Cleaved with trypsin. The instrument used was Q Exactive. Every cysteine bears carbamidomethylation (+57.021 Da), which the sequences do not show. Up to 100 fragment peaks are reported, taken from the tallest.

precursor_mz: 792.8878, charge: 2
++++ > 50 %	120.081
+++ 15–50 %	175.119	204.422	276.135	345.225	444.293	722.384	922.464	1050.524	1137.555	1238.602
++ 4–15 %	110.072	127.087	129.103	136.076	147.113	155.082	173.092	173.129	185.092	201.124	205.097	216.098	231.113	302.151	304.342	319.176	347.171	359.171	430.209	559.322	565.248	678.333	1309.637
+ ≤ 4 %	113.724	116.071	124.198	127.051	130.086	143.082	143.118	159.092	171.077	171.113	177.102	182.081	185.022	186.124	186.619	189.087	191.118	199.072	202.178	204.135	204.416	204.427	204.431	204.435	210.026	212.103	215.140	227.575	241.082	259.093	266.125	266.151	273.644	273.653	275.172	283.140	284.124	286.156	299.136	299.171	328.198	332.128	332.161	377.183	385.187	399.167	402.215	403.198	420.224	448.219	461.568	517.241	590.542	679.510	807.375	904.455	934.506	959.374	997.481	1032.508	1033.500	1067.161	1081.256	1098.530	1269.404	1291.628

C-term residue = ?
It is arginine (R).

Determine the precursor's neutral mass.
Neutral mass: 1583.761 Da; formula: (m/z − 1.00728) × 2.

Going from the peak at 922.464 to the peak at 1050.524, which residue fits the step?
Here the gap is 128.060, a match for glutamine (Q) with its residue mass of 128.059.

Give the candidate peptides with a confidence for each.
1) AGFATSQEAYDVAVR (0.99)

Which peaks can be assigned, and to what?
| m/z | ion |
|---|---|
| 120.081 | Imm-F |
| 136.076 | Imm-Y |
| 143.118 | internal VA-CO |
| 155.082 | internal AT-H2O |
| 171.077 | internal TS-H2O |
| 171.113 | internal VA |
| 173.092 | internal AT |
| 175.119 | y(1) |
| 177.102 | internal GF-CO |
| 189.087 | internal TS |
| 205.097 | internal GF |
| 216.098 | internal SQ |
| 276.135 | b(3) |
| 319.176 | a(4) |
| 328.198 | y(3)-NH3 |
| 345.225 | y(3) |
| 347.171 | b(4) |
| 377.183 | internal GFAT |
| 420.224 | a(5) |
| 430.209 | b(5)-H2O |
| 444.293 | y(4) |
| 448.219 | b(5) |
| 517.241 | b(6)-H2O |
| 559.322 | y(5) |
| 722.384 | y(6) |
| 904.455 | y(8)-H2O |
| 922.464 | y(8) |
| 1032.508 | y(9)-H2O |
| 1033.500 | y(9)-NH3 |
| 1050.524 | y(9) |
| 1137.555 | y(10) |
| 1238.602 | y(11) |
| 1291.628 | y(12)-H2O |
| 1309.637 | y(12) |

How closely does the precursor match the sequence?
Taking 792.8863 as the calculated m/z, the error equals +1.9 ppm.

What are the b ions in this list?
b3, b4 and b5.

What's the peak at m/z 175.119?
Assignment for m/z 175.119: y(1), i.e. the last residue (R), charge 1+.

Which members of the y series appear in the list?
y1, y3, y4, y5, y6, y8, y9, y10, y11 and y12.